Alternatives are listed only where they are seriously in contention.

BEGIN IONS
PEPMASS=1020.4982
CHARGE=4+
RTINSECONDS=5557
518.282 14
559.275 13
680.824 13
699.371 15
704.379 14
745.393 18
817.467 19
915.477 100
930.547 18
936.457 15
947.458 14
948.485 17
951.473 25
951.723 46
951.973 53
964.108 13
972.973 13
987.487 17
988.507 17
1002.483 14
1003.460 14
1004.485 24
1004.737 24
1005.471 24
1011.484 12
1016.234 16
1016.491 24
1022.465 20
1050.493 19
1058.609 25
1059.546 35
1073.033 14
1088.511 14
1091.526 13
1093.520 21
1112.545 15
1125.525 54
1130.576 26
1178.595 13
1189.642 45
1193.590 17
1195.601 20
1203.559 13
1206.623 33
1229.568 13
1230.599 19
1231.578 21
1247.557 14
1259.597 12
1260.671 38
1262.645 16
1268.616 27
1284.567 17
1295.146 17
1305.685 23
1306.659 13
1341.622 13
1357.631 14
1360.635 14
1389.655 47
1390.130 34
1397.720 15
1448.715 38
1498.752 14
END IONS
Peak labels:
y4	518.282
y6	704.379
y7	817.467
y8	930.547
y9	1058.609
y10	1189.642
y11	1260.671
y12	1397.720
y12^2+	699.371
y16^2+	915.477
y17^2+	972.973
y19^2+	1073.033
y20^2+	1130.576
y33^4+	951.473
b10	1247.557
b11	1360.635
b11^2+	680.824
b19^2+	1125.525
b23^2+	1341.622
b25^3+	964.108
b27^3+	1050.493
b33^3+	1268.616
b8-H2O	1003.460
b10-H2O	1229.568
precursor-NH3^4+	1016.234
y33^4+ isotope	951.723
y33^4+ 2nd isotope	951.973
precursor-NH3^4+ isotope	1016.491
Peptide: M[Oxidation]EPENKYLPELMAEKDSLDPSFTHAMQLLSVEIEK, 85%
Mods: oxidation on M1
Chemical formula: C179H284N42O60S3
Theoretical neutral mass: 4077.9625 Da
Mass error: +0.3 ppm
Bond coverage: 16 of 34
From protein: KH domain-containing, RNA-binding, signal transduction-associated protein 1 (Khdrbs1, Q60749)
Location: 97-131
Protein's organism: Mus musculus
Precursor neutral mass: 4077.964 Da

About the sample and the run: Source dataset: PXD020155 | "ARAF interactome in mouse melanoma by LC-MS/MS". The sample analysed here came from Mus musculus. Sample conditions: strain: NRAS-mutated mouse melanoma cells; material: cultured melanoma cells; medium: HAM F-12 with 10% fetal bovine serum; extract: anti-ARAF immunoprecipitation, on-bead tryptic digest. Protease: trypsin. Mass spectrometer: Q Exactive HF-X. Fragmentation method: HCD.